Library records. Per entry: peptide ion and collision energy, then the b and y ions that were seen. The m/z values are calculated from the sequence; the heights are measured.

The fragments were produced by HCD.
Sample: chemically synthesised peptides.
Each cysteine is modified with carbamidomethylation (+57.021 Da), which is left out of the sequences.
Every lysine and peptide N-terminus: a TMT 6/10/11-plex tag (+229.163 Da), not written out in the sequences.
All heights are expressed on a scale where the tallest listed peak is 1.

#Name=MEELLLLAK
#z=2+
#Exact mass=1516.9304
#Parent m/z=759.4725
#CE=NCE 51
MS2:
{361.211, 0.46} [b1]
{376.276, 0.21} [y1]
{447.313, 0.17} [y2]
{490.253, 0.63} [b2]
{560.397, 0.07} [y3]
{619.296, 1.00} [b3]
{673.481, 0.03} [y4]
{732.380, 0.42} [b4]
{845.464, 0.14} [b5]
{958.548, 0.02} [b6]
//

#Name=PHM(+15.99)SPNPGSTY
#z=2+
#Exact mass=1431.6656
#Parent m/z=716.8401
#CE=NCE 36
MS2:
{182.081, 0.17} [y1]
{283.129, 0.17} [y2]
{327.223, 0.02} [b1]
{398.205, 0.06} [b5++]
{455.226, 0.74} [b6++]
{464.282, 0.39} [b2]
{503.753, 0.08} [b7++]
{524.235, 0.49} [y5]
{532.263, 0.14} [b8++]
{611.317, 0.27} [b3]
{698.349, 0.50} [b4]
{909.445, 1.00} [b6]
{1063.519, 0.06} [b8]
//

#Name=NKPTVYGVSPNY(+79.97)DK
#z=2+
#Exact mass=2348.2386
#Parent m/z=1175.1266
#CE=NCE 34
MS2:
{344.213, 0.10} [b1]
{376.276, 1.00} [y1]
{491.303, 0.11} [y2]
{701.471, 0.69} [b2]
{734.332, 0.04} [y3]
{848.375, 0.04} [y4]
{899.571, 0.09} [b4]
{945.428, 0.45} [y5]
{987.492, 0.09} [b13++]
{998.640, 0.26} [b5]
{1003.524, 0.07} [y13++]
{1032.460, 0.32} [y6]
{1131.528, 0.05} [y7]
{1161.703, 0.21} [b6]
{1188.550, 0.14} [y8]
{1218.725, 0.08} [b7]
{1317.793, 0.18} [b8]
{1351.613, 0.10} [y9]
{1404.825, 0.13} [b9]
{1648.782, 0.04} [y12]
//

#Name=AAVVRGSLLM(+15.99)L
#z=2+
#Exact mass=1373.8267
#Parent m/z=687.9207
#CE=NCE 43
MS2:
{132.102, 0.10} [y1]
{279.137, 0.16} [y2]
{301.207, 0.55} [b1]
{363.745, 0.28} [b5++]
{372.244, 0.55} [b2]
{392.256, 0.07} [b6++]
{435.772, 0.30} [b7++]
{471.313, 1.00} [b3]
{492.314, 0.40} [b8++]
{548.856, 0.68} [b9++]
{570.381, 0.77} [b4]
{622.373, 0.05} [b10++]
{870.536, 0.04} [b7]
{983.620, 0.13} [b8]
{1096.704, 0.07} [b9]
//

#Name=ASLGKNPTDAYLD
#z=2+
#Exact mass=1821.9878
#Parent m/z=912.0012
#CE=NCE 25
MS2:
{247.129, 0.01} [y2]
{301.207, 0.05} [b1]
{388.239, 0.02} [b2]
{501.323, 0.04} [b3]
{515.326, 0.05} [b6++]
{558.345, 0.02} [b4]
{563.853, 0.01} [b7++]
{614.377, 0.06} [b8++]
{671.890, 1.00} [b9++]
{707.409, 0.32} [b10++]
{788.940, 0.59} [b11++]
{794.357, 0.04} [y7]
{845.482, 0.78} [b12++]
{908.400, 0.02} [y8]
{915.603, 0.03} [b5]
{1029.646, 0.05} [b6]
{1322.679, 0.02} [y10]
{1522.795, 0.02} [y12]
//

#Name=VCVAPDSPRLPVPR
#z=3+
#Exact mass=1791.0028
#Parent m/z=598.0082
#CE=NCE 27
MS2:
{175.119, 0.04} [y1]
{272.172, 0.02} [y2]
{329.239, 0.05} [b1]
{417.769, 0.02} [y7++]
{461.285, 1.00} [y8++]
{468.293, 0.05} [y4]
{489.269, 0.04} [b2]
{581.377, 0.03} [y5]
{588.338, 0.11} [b3]
{606.324, 0.04} [b9++]
{652.378, 0.01} [y12++]
{659.375, 0.09} [b4]
{662.866, 0.02} [b10++]
{732.393, 0.06} [y13++]
{760.926, 0.06} [b12++]
{809.453, 0.01} [b13++]
{871.455, 0.23} [b6]
{958.487, 0.01} [b7]
//

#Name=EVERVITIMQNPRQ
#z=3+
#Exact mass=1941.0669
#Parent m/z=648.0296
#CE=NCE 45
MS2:
{147.076, 0.80} [y1]
{303.178, 0.12} [y2]
{359.213, 0.94} [b1]
{372.216, 0.83} [b4++]
{400.230, 0.71} [y3]
{421.750, 0.11} [b5++]
{458.281, 1.00} [b2]
{478.292, 0.12} [b6++]
{514.273, 0.39} [y4]
{528.816, 0.74} [b7++]
{585.358, 0.79} [b8++]
{587.324, 0.83} [b3]
{642.332, 0.27} [y5]
{650.878, 0.44} [b9++]
{714.908, 0.23} [b10++]
{771.929, 0.15} [b11++]
{773.372, 0.45} [y6]
{820.456, 0.12} [b12++]
{886.456, 0.27} [y7]
{987.504, 0.47} [y8]
{1056.625, 0.15} [b7]
{1100.588, 0.24} [y9]
//

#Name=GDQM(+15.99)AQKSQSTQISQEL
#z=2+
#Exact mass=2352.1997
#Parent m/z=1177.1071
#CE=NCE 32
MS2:
{287.192, 0.03} [b1]
{402.219, 0.53} [b2]
{476.235, 0.03} [y4]
{530.277, 0.10} [b3]
{677.313, 0.07} [b4]
{724.882, 0.13} [b9++]
{748.350, 0.07} [b5]
{768.398, 0.10} [b10++]
{818.922, 0.17} [b11++]
{876.408, 0.07} [b6]
{882.951, 1.00} [b12++]
{939.493, 0.83} [b13++]
{983.009, 0.33} [b14++]
{1047.038, 0.33} [b15++]
{1111.560, 0.47} [b16++]
{1120.548, 0.13} [y10]
{1233.666, 0.07} [b7]
{1320.698, 0.03} [b8]
{1448.757, 0.03} [b9]
{1477.806, 0.07} [y11]
//

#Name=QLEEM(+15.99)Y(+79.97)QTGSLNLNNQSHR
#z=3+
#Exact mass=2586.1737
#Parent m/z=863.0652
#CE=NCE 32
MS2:
{175.119, 0.47} [y1]
{312.178, 0.30} [y2]
{358.229, 0.29} [b1]
{399.210, 0.39} [y3]
{471.313, 0.27} [b2]
{491.744, 0.26} [y8++]
{527.268, 0.16} [y4]
{548.286, 0.17} [y9++]
{600.355, 0.67} [b3]
{620.313, 0.32} [y11++]
{641.311, 0.39} [y5]
{670.837, 0.27} [y12++]
{729.398, 0.78} [b4]
{755.354, 0.97} [y6]
{868.438, 0.56} [y7]
{876.433, 0.95} [b5]
{982.481, 1.00} [y8]
{1095.565, 0.37} [y9]
{1119.463, 0.51} [b6]
{1182.597, 0.26} [y10]
{1239.619, 0.70} [y11]
{1247.522, 0.22} [b7]
{1340.667, 0.46} [y12]
//

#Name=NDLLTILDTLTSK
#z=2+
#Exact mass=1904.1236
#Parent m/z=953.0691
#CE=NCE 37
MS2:
{344.213, 0.17} [b1]
{376.276, 0.27} [y1]
{459.240, 1.00} [b2]
{463.308, 0.31} [y2]
{564.355, 0.33} [y3]
{572.324, 0.58} [b3]
{677.440, 0.15} [y4]
{685.408, 0.50} [b4]
{778.487, 0.47} [y5]
{786.456, 0.46} [b5]
{893.514, 0.27} [y6]
{899.540, 0.29} [b6]
{1006.598, 0.36} [y7]
{1012.624, 0.16} [b7]
{1119.682, 0.19} [y8]
{1127.651, 0.34} [b8]
{1220.730, 0.30} [y9]
{1228.699, 0.09} [b9]
{1333.814, 0.12} [y10]
{1341.783, 0.04} [b10]
{1442.830, 0.03} [b11]
{1446.898, 0.12} [y11]
{1529.862, 0.01} [b12]
{1561.925, 0.04} [y12]
//

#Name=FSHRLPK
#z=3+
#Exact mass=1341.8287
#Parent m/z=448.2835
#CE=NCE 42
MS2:
{237.168, 0.08} [y2++]
{301.168, 0.07} [b3++]
{371.760, 0.04} [y4++]
{376.276, 0.51} [y1]
{377.239, 0.23} [b1]
{379.219, 0.22} [b4++]
{435.761, 0.02} [b5++]
{440.290, 0.04} [y5++]
{464.271, 0.32} [b2]
{473.328, 1.00} [y2]
{483.806, 0.08} [y6++]
{586.413, 0.14} [y3]
{601.330, 0.15} [b3]
{757.431, 0.01} [b4]
//

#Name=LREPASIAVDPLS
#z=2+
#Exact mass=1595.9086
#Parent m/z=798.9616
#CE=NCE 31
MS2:
{219.134, 0.07} [y2]
{316.187, 0.61} [y3]
{343.254, 0.02} [b1]
{431.214, 0.16} [y4]
{442.264, 0.02} [b6++]
{498.806, 0.07} [b7++]
{534.324, 0.23} [b8++]
{583.858, 0.12} [b9++]
{628.398, 0.04} [b3]
{641.372, 1.00} [b10++]
{689.898, 0.07} [b11++]
{746.440, 0.02} [b12++]
{996.604, 0.02} [b7]
{1067.641, 0.05} [b8]
{1166.709, 0.05} [b9]
{1281.736, 0.11} [b10]
//

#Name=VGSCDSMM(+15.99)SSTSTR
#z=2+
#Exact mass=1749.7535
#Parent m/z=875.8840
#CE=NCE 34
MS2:
{175.119, 0.35} [y1]
{276.167, 0.08} [y2]
{329.239, 0.53} [b1]
{363.199, 0.11} [y3]
{386.260, 0.14} [b2]
{464.246, 0.07} [y4]
{473.292, 0.10} [b3]
{551.278, 0.12} [y5]
{633.323, 0.08} [b4]
{638.310, 0.10} [y6]
{748.350, 1.00} [b5]
{835.382, 0.65} [b6]
{966.422, 0.24} [b7]
{1003.418, 0.23} [y9]
{1113.458, 0.06} [b8]
{1422.529, 0.10} [y13]
//